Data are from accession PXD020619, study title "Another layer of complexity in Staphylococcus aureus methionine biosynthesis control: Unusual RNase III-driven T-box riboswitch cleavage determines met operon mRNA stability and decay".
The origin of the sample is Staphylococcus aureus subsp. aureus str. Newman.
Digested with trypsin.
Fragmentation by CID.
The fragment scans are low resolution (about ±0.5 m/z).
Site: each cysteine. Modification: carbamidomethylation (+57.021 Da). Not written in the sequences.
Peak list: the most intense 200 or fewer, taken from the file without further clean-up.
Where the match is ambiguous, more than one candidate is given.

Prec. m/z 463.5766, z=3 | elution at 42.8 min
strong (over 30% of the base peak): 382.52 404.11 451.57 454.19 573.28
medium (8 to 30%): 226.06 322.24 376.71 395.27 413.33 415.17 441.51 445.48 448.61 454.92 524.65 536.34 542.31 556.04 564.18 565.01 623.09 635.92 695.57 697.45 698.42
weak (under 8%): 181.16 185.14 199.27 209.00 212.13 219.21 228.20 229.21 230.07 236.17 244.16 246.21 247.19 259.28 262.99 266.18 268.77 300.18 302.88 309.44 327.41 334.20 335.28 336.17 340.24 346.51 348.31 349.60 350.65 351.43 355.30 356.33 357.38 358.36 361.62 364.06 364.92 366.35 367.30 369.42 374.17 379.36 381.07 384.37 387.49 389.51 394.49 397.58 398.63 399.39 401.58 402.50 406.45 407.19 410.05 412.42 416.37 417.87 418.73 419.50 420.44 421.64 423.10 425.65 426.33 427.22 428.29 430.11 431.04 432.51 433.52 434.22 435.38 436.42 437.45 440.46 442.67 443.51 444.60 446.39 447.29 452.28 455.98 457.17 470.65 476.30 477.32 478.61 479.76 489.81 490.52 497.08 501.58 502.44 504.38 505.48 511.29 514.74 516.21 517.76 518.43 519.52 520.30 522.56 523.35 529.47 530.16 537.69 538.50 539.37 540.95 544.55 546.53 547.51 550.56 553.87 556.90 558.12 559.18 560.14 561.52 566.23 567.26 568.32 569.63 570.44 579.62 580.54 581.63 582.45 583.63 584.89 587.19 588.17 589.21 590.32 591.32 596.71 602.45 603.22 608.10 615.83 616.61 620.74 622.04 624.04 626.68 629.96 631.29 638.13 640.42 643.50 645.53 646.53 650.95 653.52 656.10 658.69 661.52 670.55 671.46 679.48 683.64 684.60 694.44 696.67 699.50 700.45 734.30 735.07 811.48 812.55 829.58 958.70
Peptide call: ENPQIK[+8.0142]EEIDR[+10.0083] (confidence 98%)
PTMs: a heavy SILAC label on K6 and a heavy SILAC label on R11 | Monoisotopic mass: 1387.7062 Da | Error: +1.3 ppm | Matched intensity: 33% | Protein: Protein RecA (recA, A6QGI4) | Position in protein: 310-320 | Protein's organism: Staphylococcus aureus | Precursor neutral mass: 1387.708 Da | Order taken from the database: E1-N2, Q4-I5, K6-E7, D10-R11
Peak identities: 300.18 y2, 413.33 y3, 542.31 y4, 404.11 y6++, 524.65 y8++, 573.28 y9++, 382.52 y9+++, 244.16 b2, 226.06 b2-H2O, 536.34 b9-H2O++, 395.27 y3-H2O or y6-H2O++, 415.17 b7-H2O++ or y10-NH3+++